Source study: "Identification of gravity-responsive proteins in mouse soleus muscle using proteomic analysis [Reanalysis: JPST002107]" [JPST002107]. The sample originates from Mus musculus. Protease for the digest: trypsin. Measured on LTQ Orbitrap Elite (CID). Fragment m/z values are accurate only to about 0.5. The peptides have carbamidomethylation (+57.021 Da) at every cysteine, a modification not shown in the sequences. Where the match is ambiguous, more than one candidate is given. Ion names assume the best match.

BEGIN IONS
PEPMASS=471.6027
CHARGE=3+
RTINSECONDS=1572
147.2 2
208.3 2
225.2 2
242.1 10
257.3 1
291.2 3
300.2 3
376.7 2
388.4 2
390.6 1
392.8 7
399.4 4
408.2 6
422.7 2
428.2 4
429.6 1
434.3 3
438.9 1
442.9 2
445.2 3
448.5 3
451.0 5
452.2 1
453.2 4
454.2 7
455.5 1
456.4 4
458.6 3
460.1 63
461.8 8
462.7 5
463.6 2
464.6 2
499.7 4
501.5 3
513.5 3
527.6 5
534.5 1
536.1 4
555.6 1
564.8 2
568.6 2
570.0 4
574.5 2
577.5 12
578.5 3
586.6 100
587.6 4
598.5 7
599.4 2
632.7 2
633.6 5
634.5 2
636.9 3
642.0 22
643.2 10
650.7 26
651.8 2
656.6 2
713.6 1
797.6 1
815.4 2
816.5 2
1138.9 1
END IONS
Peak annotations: none
Best match: unidentified
Measured neutral mass: 1411.786 Da